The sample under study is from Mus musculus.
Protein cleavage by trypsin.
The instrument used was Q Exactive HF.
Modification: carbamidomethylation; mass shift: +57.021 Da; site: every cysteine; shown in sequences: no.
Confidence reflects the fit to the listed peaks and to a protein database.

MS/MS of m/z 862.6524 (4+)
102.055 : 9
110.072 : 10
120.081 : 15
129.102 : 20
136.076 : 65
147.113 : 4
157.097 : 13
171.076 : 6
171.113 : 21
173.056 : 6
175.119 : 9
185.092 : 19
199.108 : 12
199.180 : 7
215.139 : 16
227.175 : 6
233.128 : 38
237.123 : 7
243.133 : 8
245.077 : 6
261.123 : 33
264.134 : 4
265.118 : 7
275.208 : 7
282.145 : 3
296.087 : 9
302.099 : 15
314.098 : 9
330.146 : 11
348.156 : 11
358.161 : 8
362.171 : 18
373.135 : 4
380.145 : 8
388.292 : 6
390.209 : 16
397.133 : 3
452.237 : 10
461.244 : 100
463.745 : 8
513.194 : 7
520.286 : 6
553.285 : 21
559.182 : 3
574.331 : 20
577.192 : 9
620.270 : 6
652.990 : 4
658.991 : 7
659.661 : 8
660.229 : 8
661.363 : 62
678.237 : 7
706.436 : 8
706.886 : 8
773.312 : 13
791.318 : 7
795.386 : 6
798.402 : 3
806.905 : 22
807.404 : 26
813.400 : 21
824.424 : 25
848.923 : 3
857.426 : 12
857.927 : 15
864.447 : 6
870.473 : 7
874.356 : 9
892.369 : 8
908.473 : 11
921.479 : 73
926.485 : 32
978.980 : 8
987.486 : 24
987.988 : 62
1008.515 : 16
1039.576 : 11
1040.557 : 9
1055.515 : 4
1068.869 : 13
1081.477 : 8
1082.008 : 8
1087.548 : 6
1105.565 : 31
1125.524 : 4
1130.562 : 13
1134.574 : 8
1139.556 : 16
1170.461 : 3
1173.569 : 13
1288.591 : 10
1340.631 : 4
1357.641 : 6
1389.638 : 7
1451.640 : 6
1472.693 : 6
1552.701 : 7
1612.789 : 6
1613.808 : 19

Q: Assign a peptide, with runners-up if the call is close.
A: DGEAGM[Oxidation]TLTYDPTTAALHNGFYPSPYSIATNR
Estimated confidence: 99%

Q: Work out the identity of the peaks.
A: 102.055 immonium E; 110.072 immonium H; 120.081 immonium F; 136.076 immonium Y; 157.097 internal PS-CO; 171.113 internal PT-CO; 173.056 b(2)+; 175.119 y(1)+; 185.092 internal PS; 199.108 internal PT; 215.139 internal TL; 233.128 internal YP-CO; 237.123 internal TY-CO; 261.123 internal YP; 264.134 internal PSP-H2O; 265.118 internal TY; 282.145 internal PSP; 302.099 b(3)+; 330.146 internal YPS-H2O; 348.156 internal YPS; 373.135 b(4)+; 380.145 internal TYD; 390.209 y(3)+; 452.237 y(8)-H2O++; 461.244 y(4)+; 513.194 b(6)-CH4SO+; 553.285 y(10)++; 559.182 b(6)-H2O+; 574.331 y(5)+; 577.192 b(6)+; 660.229 b(7)-H2O+; 661.363 y(6)+; 678.237 b(7)+; 773.312 b(8)-H2O+; 791.318 b(8)+; 807.404 y(7)-NH3+; 824.424 y(7)+; 874.356 b(9)-H2O+; 892.369 b(9)+; 921.479 y(8)+; 1008.515 y(9)+; 1081.477 b(21)-H2O++; 1087.548 y(10)-H2O+; 1105.565 y(10)+; 1130.562 y(21)-H2O++; 1139.556 y(21)++; 1170.461 b(11)+

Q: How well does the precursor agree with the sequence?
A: We calculate m/z 862.6504, so the error is +2.3 ppm.

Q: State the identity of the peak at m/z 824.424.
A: The ion at m/z 824.424 is y(7)+, corresponding to the last 7 residues (YSIATNR), charge 1+.